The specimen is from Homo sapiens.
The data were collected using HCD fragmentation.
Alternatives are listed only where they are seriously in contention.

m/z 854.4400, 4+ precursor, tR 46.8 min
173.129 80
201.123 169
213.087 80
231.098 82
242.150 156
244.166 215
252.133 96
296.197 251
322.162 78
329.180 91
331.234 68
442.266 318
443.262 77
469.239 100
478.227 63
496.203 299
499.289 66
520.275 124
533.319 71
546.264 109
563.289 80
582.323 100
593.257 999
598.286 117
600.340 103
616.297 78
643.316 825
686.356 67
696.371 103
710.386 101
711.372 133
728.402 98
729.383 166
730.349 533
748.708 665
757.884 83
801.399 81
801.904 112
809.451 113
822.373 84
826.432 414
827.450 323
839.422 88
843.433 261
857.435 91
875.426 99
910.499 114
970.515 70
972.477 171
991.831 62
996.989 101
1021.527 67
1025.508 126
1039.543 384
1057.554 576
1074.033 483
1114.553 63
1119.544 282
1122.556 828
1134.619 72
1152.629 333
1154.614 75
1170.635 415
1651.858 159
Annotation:
m/z 173.129: a2
m/z 201.123: b2
m/z 213.087: int. DP
m/z 231.098: int. TE
m/z 242.150: int. LQ
m/z 252.133: int. PPG
m/z 296.197: b3-H2O
m/z 322.162: y7 2+
m/z 329.180: int. SLQ
m/z 442.266: b4
m/z 478.227: y10-NH3 2+
m/z 496.203: int. PGPED
m/z 499.289: b5
m/z 533.319: int. PGKHL
m/z 546.264: y6
m/z 582.323: b6-H2O
m/z 593.257: int. PPGPED
m/z 600.340: b6
m/z 643.316: y7
m/z 710.386: b7-H2O
m/z 711.372: b7-NH3
m/z 728.402: b7
m/z 730.349: y8
m/z 748.708: y22 3+
m/z 809.451: b8-H2O
m/z 826.432: y16 2+
m/z 843.433: y9
m/z 875.426: y17-NH3 2+
m/z 910.499: b9-H2O
m/z 972.477: y10
m/z 996.989: y19 2+
m/z 1025.508: y20 2+
m/z 1039.543: b10-H2O
m/z 1057.554: b10
m/z 1074.033: y21 2+
m/z 1119.544: y11
m/z 1122.556: y22 2+
m/z 1152.629: b11-H2O
m/z 1170.635: b11
m/z 1651.858: y16
Rank 1: ISLQGTQVTELPPGPEDPGKHLFEISPGGAGER at M+1 (0.90)
Mods: none
Elemental formula: C150H237N41O50
Share of listed intensity explained: 81%
Bond coverage: 17 of 32
Taxon: Homo sapiens
Measured neutral mass: 3413.731 Da (M+1 peak)